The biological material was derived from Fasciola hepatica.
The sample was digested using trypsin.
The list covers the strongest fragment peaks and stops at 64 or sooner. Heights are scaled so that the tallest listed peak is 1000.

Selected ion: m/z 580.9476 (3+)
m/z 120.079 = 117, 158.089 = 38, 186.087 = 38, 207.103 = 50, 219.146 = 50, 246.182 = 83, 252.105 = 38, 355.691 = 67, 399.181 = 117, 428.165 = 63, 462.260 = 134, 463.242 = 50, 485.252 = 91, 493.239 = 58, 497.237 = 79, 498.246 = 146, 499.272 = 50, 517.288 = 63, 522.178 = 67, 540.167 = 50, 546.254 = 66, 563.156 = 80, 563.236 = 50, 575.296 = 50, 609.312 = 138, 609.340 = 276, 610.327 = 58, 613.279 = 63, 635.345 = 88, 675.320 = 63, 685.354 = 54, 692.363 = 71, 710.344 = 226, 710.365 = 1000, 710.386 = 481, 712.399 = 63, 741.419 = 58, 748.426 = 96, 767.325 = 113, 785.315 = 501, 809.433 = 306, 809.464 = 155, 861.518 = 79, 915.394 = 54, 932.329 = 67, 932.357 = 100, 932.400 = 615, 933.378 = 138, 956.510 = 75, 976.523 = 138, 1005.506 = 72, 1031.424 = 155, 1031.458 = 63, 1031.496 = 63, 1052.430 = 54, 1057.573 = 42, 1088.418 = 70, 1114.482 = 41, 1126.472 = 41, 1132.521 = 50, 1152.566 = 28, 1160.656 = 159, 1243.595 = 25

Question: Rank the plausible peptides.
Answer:
#1 HNFVDGDFVTFSEVK, 0.99

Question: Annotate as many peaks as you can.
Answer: [(120.079, "immonium F"), (246.182, "y2"), (252.105, "b2"), (355.691, "y6²⁺"), (399.181, "b3"), (462.260, "y4"), (498.246, "b4"), (613.279, "b5"), (692.363, "y6-H2O"), (710.365, "y6"), (767.325, "b7-H2O"), (785.315, "b7"), (809.433, "y7"), (932.400, "b8"), (956.510, "y8"), (1031.458, "b9"), (1114.482, "b10-H2O"), (1132.521, "b10"), (1243.595, "y11")]

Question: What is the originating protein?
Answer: E1 ubiquitin-activating enzyme (D915_006677, A0A4E0R9W8), residues 236 to 250.

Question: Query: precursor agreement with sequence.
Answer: theoretical_mz=580.9458; error=+3.1 ppm.

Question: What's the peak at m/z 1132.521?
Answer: m/z 1132.521, ion b10, the first 10 residues (HNFVDGDFVT), charge 1+.

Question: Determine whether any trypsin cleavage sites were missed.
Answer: Zero missed sites.